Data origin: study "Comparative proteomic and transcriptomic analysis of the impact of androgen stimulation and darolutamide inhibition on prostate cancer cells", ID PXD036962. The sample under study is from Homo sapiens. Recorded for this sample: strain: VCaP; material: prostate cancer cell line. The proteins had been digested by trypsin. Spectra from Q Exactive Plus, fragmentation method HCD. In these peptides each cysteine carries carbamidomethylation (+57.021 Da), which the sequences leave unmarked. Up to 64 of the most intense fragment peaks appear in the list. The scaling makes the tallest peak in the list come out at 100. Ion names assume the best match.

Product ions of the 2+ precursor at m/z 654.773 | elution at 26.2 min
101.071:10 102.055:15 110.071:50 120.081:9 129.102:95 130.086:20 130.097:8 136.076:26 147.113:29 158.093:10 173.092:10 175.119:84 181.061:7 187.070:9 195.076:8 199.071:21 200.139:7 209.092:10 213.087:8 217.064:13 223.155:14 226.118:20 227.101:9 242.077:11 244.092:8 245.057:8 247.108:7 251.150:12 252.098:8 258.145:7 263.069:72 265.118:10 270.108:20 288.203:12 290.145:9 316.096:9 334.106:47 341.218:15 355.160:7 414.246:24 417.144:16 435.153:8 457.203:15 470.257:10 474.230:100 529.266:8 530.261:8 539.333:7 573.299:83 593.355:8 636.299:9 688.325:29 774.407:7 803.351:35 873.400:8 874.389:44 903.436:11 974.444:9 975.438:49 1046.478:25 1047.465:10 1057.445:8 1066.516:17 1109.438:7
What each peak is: 158.093: y1-NH3; 173.092: int. AT; 175.119: y1; 187.070: int. DA; 199.071: b2-CH4SO; 245.057: b2-H2O; 263.069: b2; 270.108: b3-CH4SO; 290.145: y2; 316.096: b3-H2O; 334.106: b3; 417.144: b4-H2O; 435.153: b4; 457.203: y4-NH3; 474.230: y4; 573.299: y5; 688.325: y6; 803.351: y7; 874.389: y8; 975.438: y9; 1046.478: y10
Proposed sequence: M[+15.9949]DATAN[+0.9840]DVPSDR (confidence 99%)
Mods: oxidation on M1 and deamidation on N6 | Calculated mass: 1307.5300 Da | Intensity explained: 54% | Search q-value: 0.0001 | Residues whose order the peaks leave open: M1-D2, P9-S10